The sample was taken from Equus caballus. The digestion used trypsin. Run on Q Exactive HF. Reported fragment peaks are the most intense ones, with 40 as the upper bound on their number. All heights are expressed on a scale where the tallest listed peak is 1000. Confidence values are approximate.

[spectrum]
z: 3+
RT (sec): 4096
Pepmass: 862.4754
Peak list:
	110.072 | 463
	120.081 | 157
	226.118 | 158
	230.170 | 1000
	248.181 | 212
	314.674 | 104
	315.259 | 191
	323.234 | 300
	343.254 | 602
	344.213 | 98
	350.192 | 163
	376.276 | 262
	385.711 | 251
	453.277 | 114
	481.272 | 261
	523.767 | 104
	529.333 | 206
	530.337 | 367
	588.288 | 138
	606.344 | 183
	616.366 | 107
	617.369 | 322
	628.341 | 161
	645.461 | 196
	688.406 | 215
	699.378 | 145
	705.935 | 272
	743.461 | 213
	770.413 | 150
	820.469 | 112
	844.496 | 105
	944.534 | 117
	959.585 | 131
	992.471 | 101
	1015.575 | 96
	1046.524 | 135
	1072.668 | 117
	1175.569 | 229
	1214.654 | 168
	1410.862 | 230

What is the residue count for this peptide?
19 residues.

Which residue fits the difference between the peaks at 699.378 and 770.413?
Observed 71.035, residue mass 71.037, matched to alanine (A).

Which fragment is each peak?
230.170 whole tag; 110.072 imm H; 323.234 y3++; 705.935 y10++; 376.276 y1; 481.272 b3; 385.711 b6++; 1410.862 y10; 1175.569 b9; 743.461 y4-NH3; 645.461 y3; 350.192 b5++; 628.341 b4; 226.118 int(PQ); 120.081 imm F; 770.413 b6; 699.378 b5; 588.288 b9++; 1046.524 b8; 959.585 y6; 1072.668 y7; 453.277 a3; 523.767 b8++; 314.674 b4++; 344.213 b2

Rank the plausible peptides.
(+229.16)-GGHFAAFEEPQLLAQDIRK(+229.16)
Match confidence: 0.99

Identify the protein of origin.
Epoxide hydrolase 1 (EPHX1, A0A9L0TSG4), residues 532 to 550.

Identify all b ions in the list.
b2, b3, b4, b5, b6, b8 and b9.

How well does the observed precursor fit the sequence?
The theoretical value, m/z 862.4795, yields a relative error of -4.8 ppm.